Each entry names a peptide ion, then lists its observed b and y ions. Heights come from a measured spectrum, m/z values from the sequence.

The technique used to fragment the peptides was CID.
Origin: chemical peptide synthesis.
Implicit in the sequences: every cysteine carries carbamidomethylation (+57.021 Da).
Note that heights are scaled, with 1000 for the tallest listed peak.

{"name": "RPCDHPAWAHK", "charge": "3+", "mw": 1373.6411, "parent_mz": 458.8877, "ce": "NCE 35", "peakList": [[142.589, 6, "y2^2+"], [147.113, 52, "y1"], [178.108, 3, "y3^2+"], [254.161, 22, "b2"], [265.113, 9, "b4^2+"], [271.148, 9, "y4^2+"], [284.172, 27, "y2"], [333.642, 284, "b5^2+"], [355.193, 671, "y6^2+"], [355.209, 671, "y3"], [382.169, 85, "b6^2+"], [417.687, 45, "b7^2+"], [423.722, 209, "y7^2+"], [481.236, 27, "y8^2+"], [510.727, 168, "b8^2+"], [529.219, 259, "b4"], [541.288, 259, "y4"], [546.246, 263, "b9^2+"], [561.251, 39, "y9^2+"], [609.777, 48, "y10^2+"], [612.325, 109, "y5"], [614.775, 1000, "b10^2+"], [666.278, 814, "b5"], [709.378, 128, "y6"], [763.330, 5, "b6"], [834.368, 20, "b7"], [846.437, 7, "y7"], [961.464, 2, "y8"], [1020.447, 25, "b8"], [1091.484, 82, "b9"]]}

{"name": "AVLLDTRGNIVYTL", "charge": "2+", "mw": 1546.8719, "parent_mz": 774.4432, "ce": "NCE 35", "peakList": [[233.150, 64, "y2"], [284.197, 13, "b3"], [385.232, 2, "b7^2+"], [396.213, 249, "y3"], [397.281, 57, "b4"], [468.269, 2, "y8^2+"], [470.764, 11, "b9^2+"], [495.281, 183, "y4"], [512.308, 24, "b5"], [518.793, 9, "y9^2+"], [527.306, 79, "b10^2+"], [576.840, 131, "b11^2+"], [608.365, 97, "y5"], [613.356, 14, "b6"], [632.848, 14, "y11^2+"], [658.372, 379, "b12^2+"], [689.390, 43, "y12^2+"], [708.896, 649, "b13^2+"], [722.408, 12, "y6"], [738.925, 9, "y13^2+"], [769.457, 1, "b7"], [779.430, 1, "y7"], [826.478, 14, "b8"], [935.531, 10, "y8"], [940.521, 86, "b9"], [1036.579, 44, "y9"], [1053.605, 976, "b10"], [1151.605, 47, "y10"], [1152.674, 1000, "b11"], [1264.690, 16, "y11"], [1315.737, 301, "b12"], [1377.774, 4, "y12"], [1416.785, 2, "b13"]]}

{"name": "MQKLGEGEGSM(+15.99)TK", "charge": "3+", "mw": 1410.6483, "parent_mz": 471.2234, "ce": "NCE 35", "peakList": [[147.113, 6, "y1"], [198.102, 1, "y3^2+"], [241.618, 4, "y4^2+"], [248.160, 21, "y2"], [251.146, 1, "b4^2+"], [260.106, 148, "b2"], [270.128, 15, "y5^2+"], [279.657, 1, "b5^2+"], [334.650, 3, "y6^2+"], [344.178, 36, "b6^2+"], [363.160, 46, "y7^2+"], [372.689, 24, "b7^2+"], [388.201, 15, "b3"], [395.196, 18, "y3"], [427.682, 12, "y8^2+"], [437.210, 111, "b8^2+"], [482.228, 44, "y4"], [501.285, 28, "b4"], [512.734, 69, "y10^2+"], [539.249, 410, "y5"], [558.307, 25, "b5"], [576.782, 863, "y11^2+"], [582.755, 4, "b11^2+"], [633.279, 464, "b12^2+"], [640.811, 1000, "y12^2+"], [668.292, 59, "y6"], [687.349, 62, "b6"], [725.313, 117, "y7"], [744.371, 17, "b7"], [854.356, 7, "y8"], [873.413, 6, "b8"], [911.378, 21, "y9"], [930.435, 1, "b9"], [1017.467, 1, "b10"], [1024.462, 22, "y10"], [1152.557, 1, "y11"]]}

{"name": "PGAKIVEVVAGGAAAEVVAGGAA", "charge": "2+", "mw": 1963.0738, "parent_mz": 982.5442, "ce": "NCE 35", "peakList": [[275.135, 1, "y4"], [346.172, 48, "y5"], [354.214, 66, "b4"], [445.241, 61, "y6"], [467.298, 77, "b5"], [511.306, 28, "b11^2+"], [544.309, 58, "y7"], [566.366, 231, "b6"], [575.335, 17, "b13^2+"], [646.372, 45, "b15^2+"], [673.352, 69, "y8"], [695.409, 313, "b7"], [710.893, 292, "b16^2+"], [744.389, 60, "y9"], [760.428, 171, "b17^2+"], [794.477, 771, "b8"], [809.962, 110, "b18^2+"], [815.426, 93, "y10"], [845.480, 43, "b19^2+"], [869.989, 16, "y20^2+"], [873.991, 44, "b20^2+"], [886.463, 63, "y11"], [893.545, 1000, "b9"], [902.502, 132, "b21^2+"], [938.020, 167, "b22^2+"], [943.484, 77, "y12"], [964.583, 945, "b10"], [1000.506, 107, "y13"], [1021.604, 246, "b11"], [1071.543, 249, "y14"], [1078.625, 205, "b12"], [1149.663, 483, "b13"], [1170.611, 134, "y15"], [1220.700, 293, "b14"], [1269.680, 36, "y16"], [1291.737, 211, "b15"], [1398.722, 47, "y17"], [1420.779, 190, "b16"], [1497.791, 22, "y18"], [1519.848, 244, "b17"], [1610.875, 5, "y19"], [1618.916, 201, "b18"], [1689.953, 16, "b19"], [1738.970, 2, "y20"], [1746.975, 4, "b20"], [1803.996, 2, "b21"], [1867.028, 1, "y22"]]}

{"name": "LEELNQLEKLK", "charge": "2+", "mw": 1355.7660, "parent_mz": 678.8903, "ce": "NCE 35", "peakList": [[243.134, 210, "b2"], [260.197, 91, "y2"], [372.177, 222, "b3"], [388.292, 258, "y3"], [436.764, 41, "y7^2+"], [485.261, 144, "b4"], [493.306, 139, "y8^2+"], [517.334, 222, "y4"], [549.295, 466, "b9^2+"], [557.827, 1000, "y9^2+"], [599.304, 61, "b5"], [622.348, 421, "y10^2+"], [630.419, 279, "y5"], [727.362, 96, "b6"], [758.477, 167, "y6"], [840.446, 97, "b7"], [872.520, 651, "y7"], [969.489, 187, "b8"], [985.604, 355, "y8"], [1097.584, 205, "b9"], [1114.647, 379, "y9"], [1210.668, 408, "b10"], [1243.689, 18, "y10"]]}

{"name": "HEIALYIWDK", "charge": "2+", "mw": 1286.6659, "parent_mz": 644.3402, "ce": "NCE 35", "peakList": [[262.140, 74, "y2"], [267.109, 454, "b2"], [364.192, 30, "b6^2+"], [380.193, 161, "b3"], [419.229, 22, "y6^2+"], [448.219, 213, "y3"], [451.230, 154, "b4"], [511.289, 28, "y8^2+"], [561.303, 154, "y4"], [564.314, 182, "b5"], [571.287, 49, "b9^2+"], [724.366, 232, "y5"], [727.377, 194, "b6"], [837.451, 210, "y6"], [840.461, 264, "b7"], [908.488, 479, "y7"], [1021.572, 1000, "y8"], [1026.541, 148, "b8"], [1141.568, 176, "b9"], [1150.614, 367, "y9"]]}

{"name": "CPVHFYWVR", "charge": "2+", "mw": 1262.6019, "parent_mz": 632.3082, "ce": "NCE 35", "peakList": [[247.613, 1, "b4^2+"], [258.091, 12, "b2"], [274.187, 8, "y2"], [312.169, 11, "y4^2+"], [321.147, 1, "b5^2+"], [357.159, 92, "b3"], [385.703, 3, "y5^2+"], [402.679, 2, "b6^2+"], [454.232, 58, "y6^2+"], [460.267, 33, "y3"], [494.218, 38, "b4"], [495.718, 3, "b7^2+"], [503.767, 90, "y7^2+"], [545.252, 3, "b8^2+"], [552.293, 52, "y8^2+"], [623.330, 1000, "y4"], [641.286, 12, "b5"], [770.398, 174, "y5"], [804.350, 14, "b6"], [907.457, 187, "y6"], [990.429, 10, "b7"], [1006.526, 41, "y7"], [1089.497, 21, "b8"], [1103.578, 4, "y8"]]}

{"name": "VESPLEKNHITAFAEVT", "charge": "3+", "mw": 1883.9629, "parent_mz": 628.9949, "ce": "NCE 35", "peakList": [[219.134, 13, "y2"], [229.118, 12, "b2"], [316.150, 4, "b3"], [348.177, 5, "y3"], [392.216, 1, "b7^2+"], [413.203, 1, "b4"], [419.214, 1, "y4"], [449.237, 1, "b8^2+"], [517.767, 9, "b9^2+"], [526.287, 3, "b5"], [551.780, 11, "y10^2+"], [566.282, 13, "y5"], [574.309, 39, "b10^2+"], [637.319, 1, "y6"], [655.330, 5, "b6"], [660.351, 6, "b12^2+"], [680.349, 1, "y12^2+"], [733.886, 15, "b13^2+"], [738.367, 2, "y7"], [769.404, 59, "b14^2+"], [783.425, 5, "b7"], [785.417, 5, "y14^2+"], [828.933, 24, "y15^2+"], [833.925, 1000, "b15^2+"], [883.460, 747, "b16^2+"], [893.455, 2, "y16^2+"], [897.468, 1, "b8"], [988.510, 1, "y9"], [1034.526, 1, "b9"], [1230.648, 1, "y11"], [1359.690, 1, "y12"], [1537.801, 1, "b14"]]}

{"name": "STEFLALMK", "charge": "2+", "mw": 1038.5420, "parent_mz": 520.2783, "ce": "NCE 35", "peakList": [[147.113, 23, "y1"], [189.087, 368, "b2"], [278.153, 210, "y2"], [288.183, 7, "y5^2+"], [318.130, 128, "b3"], [391.237, 308, "y3"], [426.238, 120, "y7^2+"], [462.274, 462, "y4"], [465.198, 183, "b4"], [476.762, 153, "y8^2+"], [575.359, 279, "y5"], [578.282, 150, "b5"], [649.319, 111, "b6"], [722.427, 707, "y6"], [762.403, 213, "b7"], [851.470, 1000, "y7"], [893.444, 199, "b8"], [952.517, 2, "y8"]]}

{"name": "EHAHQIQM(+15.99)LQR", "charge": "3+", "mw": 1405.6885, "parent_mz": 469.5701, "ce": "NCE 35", "peakList": [[152.092, 1, "y2^2+"], [175.119, 132, "y1"], [238.106, 8, "b4^2+"], [267.109, 98, "b2"], [282.152, 60, "y4^2+"], [302.135, 75, "b5^2+"], [303.178, 226, "y2"], [338.146, 152, "b3"], [346.181, 319, "y5^2+"], [358.677, 197, "b6^2+"], [402.723, 219, "y6^2+"], [416.262, 420, "y3"], [422.707, 148, "b7^2+"], [466.753, 26, "y7^2+"], [475.205, 36, "b4"], [496.224, 103, "b8^2+"], [535.282, 284, "y8^2+"], [552.766, 75, "b9^2+"], [563.297, 804, "y4"], [570.801, 1000, "y9^2+"], [603.263, 100, "b5"], [616.796, 47, "b10^2+"], [639.330, 49, "y10^2+"], [691.356, 851, "y5"], [716.347, 62, "b6"], [804.440, 94, "y6"], [844.406, 12, "b7"], [932.498, 27, "y7"], [991.441, 1, "b8"]]}

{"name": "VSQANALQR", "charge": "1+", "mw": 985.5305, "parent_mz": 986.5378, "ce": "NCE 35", "peakList": [[303.178, 200, "y2"], [315.166, 146, "b3"], [386.203, 285, "b4"], [416.262, 272, "y3"], [487.299, 930, "y4"], [500.246, 378, "b5"], [571.283, 1000, "b6"], [601.342, 432, "y5"], [672.379, 828, "y6"], [684.367, 991, "b7"], [800.437, 828, "y7"], [812.426, 501, "b8"], [887.469, 340, "y8"]]}

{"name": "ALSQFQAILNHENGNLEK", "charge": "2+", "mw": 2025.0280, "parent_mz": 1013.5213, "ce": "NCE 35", "peakList": [[389.239, 35, "y3"], [400.219, 20, "b4"], [503.282, 35, "y4"], [547.287, 76, "b5"], [560.304, 90, "y5"], [584.291, 10, "y10^2+"], [612.330, 7, "b11^2+"], [674.347, 227, "y6"], [675.346, 138, "b6"], [676.352, 46, "y12^2+"], [733.873, 3, "b13^2+"], [746.383, 153, "b7"], [762.384, 19, "b14^2+"], [803.389, 248, "y7"], [813.915, 256, "y14^2+"], [819.405, 30, "b15^2+"], [859.467, 239, "b8"], [875.947, 82, "b16^2+"], [877.945, 125, "y15^2+"], [921.461, 607, "y16^2+"], [940.448, 564, "y8"], [940.469, 564, "b17^2+"], [972.551, 124, "b9"], [978.003, 69, "y17^2+"], [1054.491, 700, "y9"], [1086.594, 49, "b10"], [1167.575, 1000, "y10"], [1223.653, 158, "b11"], [1280.659, 485, "y11"], [1351.696, 451, "y12"], [1352.696, 452, "b12"], [1466.739, 129, "b13"], [1479.755, 183, "y13"], [1523.760, 52, "b14"], [1626.823, 103, "y14"], [1637.803, 69, "b15"], [1750.887, 124, "b16"], [1754.882, 5, "y15"], [1841.914, 6, "y16"], [1879.930, 57, "b17"]]}

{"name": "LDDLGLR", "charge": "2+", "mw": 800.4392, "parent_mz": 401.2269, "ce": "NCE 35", "peakList": [[175.119, 48, "y1"], [229.118, 413, "b2"], [287.171, 1, "y5^2+"], [288.203, 46, "y2"], [344.145, 251, "b3"], [345.224, 632, "y3"], [457.229, 134, "b4"], [458.309, 187, "y4"], [514.251, 26, "b5"], [573.336, 1000, "y5"], [627.335, 25, "b6"], [688.362, 285, "y6"]]}

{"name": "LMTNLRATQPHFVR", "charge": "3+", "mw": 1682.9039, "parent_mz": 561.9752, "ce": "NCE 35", "peakList": [[175.119, 15, "y1"], [211.132, 14, "y3^2+"], [245.132, 37, "b2"], [274.187, 16, "y2"], [279.661, 7, "y4^2+"], [328.187, 96, "y5^2+"], [346.180, 16, "b3"], [365.207, 5, "b6^2+"], [392.217, 8, "y6^2+"], [421.256, 54, "y3"], [442.741, 19, "y7^2+"], [451.250, 14, "b8^2+"], [460.222, 14, "b4"], [515.279, 49, "b9^2+"], [556.310, 192, "y9^2+"], [558.315, 11, "y4"], [563.805, 1, "b10^2+"], [573.307, 14, "b5"], [612.852, 43, "y10^2+"], [632.335, 27, "b11^2+"], [655.367, 198, "y5"], [669.873, 59, "y11^2+"], [705.869, 14, "b12^2+"], [720.397, 1000, "y12^2+"], [729.408, 21, "b6"], [755.403, 17, "b13^2+"], [783.426, 15, "y6"], [785.917, 231, "y13^2+"], [800.445, 9, "b7"], [884.474, 6, "y7"], [901.492, 14, "b8"], [955.511, 6, "y8"], [1029.551, 36, "b9"], [1126.604, 1, "b10"], [1224.696, 1, "y10"]]}